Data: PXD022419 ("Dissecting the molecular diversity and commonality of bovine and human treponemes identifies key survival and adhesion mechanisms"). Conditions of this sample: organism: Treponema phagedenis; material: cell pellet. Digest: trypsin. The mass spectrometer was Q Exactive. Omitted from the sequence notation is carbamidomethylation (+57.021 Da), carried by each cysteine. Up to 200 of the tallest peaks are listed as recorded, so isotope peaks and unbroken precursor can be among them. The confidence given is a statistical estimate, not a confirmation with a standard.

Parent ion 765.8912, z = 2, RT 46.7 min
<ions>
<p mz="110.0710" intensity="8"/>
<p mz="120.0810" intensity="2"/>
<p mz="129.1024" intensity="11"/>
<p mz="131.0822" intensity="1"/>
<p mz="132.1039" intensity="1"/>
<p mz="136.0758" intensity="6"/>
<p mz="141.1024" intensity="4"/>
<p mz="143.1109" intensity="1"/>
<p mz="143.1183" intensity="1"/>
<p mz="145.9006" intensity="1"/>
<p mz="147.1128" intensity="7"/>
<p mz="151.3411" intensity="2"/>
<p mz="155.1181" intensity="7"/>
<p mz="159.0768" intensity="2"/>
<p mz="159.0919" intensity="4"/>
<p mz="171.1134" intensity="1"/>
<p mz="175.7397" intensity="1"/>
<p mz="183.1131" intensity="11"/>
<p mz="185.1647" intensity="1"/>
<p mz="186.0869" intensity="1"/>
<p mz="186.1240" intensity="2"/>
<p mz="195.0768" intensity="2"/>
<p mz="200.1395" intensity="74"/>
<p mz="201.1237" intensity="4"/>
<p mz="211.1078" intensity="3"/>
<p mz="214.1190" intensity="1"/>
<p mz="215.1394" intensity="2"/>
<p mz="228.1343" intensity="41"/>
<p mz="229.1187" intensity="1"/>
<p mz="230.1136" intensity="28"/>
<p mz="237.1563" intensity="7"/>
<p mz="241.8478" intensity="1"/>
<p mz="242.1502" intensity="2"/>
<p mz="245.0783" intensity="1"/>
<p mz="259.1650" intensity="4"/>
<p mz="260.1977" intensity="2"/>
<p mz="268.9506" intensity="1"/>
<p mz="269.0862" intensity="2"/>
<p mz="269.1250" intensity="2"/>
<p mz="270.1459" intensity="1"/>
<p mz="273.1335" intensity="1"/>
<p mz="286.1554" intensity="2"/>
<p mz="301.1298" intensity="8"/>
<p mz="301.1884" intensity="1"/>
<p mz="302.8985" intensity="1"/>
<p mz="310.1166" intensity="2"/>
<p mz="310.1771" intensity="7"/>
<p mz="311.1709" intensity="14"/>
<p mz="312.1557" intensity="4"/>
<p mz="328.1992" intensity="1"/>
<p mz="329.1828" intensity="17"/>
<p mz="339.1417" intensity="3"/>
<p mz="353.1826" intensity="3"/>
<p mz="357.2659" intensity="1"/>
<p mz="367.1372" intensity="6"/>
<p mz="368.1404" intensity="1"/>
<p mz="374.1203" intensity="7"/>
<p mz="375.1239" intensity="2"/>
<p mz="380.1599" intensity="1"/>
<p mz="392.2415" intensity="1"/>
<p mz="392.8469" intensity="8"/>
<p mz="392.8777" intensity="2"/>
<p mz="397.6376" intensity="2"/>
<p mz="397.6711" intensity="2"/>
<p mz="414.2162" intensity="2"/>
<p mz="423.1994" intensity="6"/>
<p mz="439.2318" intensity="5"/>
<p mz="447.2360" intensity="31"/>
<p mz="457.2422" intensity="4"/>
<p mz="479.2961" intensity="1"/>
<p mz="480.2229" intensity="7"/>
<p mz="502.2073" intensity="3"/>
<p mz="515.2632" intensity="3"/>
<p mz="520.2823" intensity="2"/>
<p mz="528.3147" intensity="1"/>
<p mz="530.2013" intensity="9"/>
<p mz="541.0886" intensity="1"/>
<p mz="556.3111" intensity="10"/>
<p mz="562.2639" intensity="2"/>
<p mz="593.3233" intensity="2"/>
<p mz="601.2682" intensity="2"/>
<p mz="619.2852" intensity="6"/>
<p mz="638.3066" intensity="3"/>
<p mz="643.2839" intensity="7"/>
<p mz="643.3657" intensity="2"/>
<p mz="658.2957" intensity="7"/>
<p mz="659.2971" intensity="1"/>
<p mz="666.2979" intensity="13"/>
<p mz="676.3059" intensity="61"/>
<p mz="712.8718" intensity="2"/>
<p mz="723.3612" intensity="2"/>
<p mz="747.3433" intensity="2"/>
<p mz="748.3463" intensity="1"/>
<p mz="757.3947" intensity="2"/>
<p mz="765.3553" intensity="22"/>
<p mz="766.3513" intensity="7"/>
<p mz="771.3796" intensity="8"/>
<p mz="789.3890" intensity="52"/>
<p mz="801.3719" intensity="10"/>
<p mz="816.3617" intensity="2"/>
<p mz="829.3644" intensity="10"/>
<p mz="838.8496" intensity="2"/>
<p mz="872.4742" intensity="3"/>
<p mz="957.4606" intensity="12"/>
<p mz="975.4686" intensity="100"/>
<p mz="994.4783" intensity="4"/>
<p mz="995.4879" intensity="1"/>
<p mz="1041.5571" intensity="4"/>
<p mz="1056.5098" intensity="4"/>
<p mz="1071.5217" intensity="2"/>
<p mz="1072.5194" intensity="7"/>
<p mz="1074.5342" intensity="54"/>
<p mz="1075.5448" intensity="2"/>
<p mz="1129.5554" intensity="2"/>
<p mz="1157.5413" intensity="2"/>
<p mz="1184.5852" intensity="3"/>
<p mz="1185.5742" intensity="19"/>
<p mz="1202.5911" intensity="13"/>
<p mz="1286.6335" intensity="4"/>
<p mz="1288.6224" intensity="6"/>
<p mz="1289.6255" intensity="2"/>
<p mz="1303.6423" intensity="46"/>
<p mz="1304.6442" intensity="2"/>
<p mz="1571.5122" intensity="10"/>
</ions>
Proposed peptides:
  NITQVWLGGDHYK: 99%
Modified residues: none
Mass error: +3.4 ppm
Explained intensity: 72%
Cleavages seen: 11 of 12
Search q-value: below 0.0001
Observed mass: 1529.768 Da
Order taken from the database: N1-I2
What each peak is:
| m/z | ion |
|---|---|
| 975.4686 | y8 |
| 200.1395 | a2 |
| 676.3059 | y6 |
| 1074.5342 | y9 |
| 789.3890 | y7 |
| 1303.6423 | y11 |
| 228.1343 | b2 |
| 447.2360 | y3 |
| 230.1136 | int. TQ |
| 1185.5742 | y10-17 |
| 329.1828 | b3 |
| 311.1709 | b3-18 |
| 1202.5911 | y10 |
| 957.4606 | y8-18 |
| 129.1024 | y1-18 |
| 556.3111 | b5 |
| 110.0710 | immonium H |
| 301.1298 | int. HY |
| 771.3796 | y7-18 |
| 147.1128 | y1 |
| 310.1771 | y2 |
| 658.2957 | y6-18 |
| 367.1372 | int. GGDH |
| 619.2852 | y5 |
| 136.0758 | immonium Y |
| 439.2318 | b4-18 |
| 457.2422 | b4 |
| 159.0919 | immonium W |
| 312.1557 | b3-17 |
| 515.2632 | int. TQVW |
| 1184.5852 | y10-18 |
| 211.1078 | b2-17 |
| 215.1394 | int. IT |
| 1304.6442 | y11+i |
| 601.2682 | y5-18 |
| 414.2162 | int. QVW |
| 310.1166 | int. GDH |
| 1075.5448 | y9+i |
| 286.1554 | int. VW |
| 562.2639 | y4 |
| 528.3147 | a5 |
| 171.1134 | int. LG |
| 273.1335 | int. HY-28 |
| 143.1183 | int. LG-28 |
| 301.1884 | a3 |
| 659.2971 | y6-18+i |
| 368.1404 | int. GGDH+i |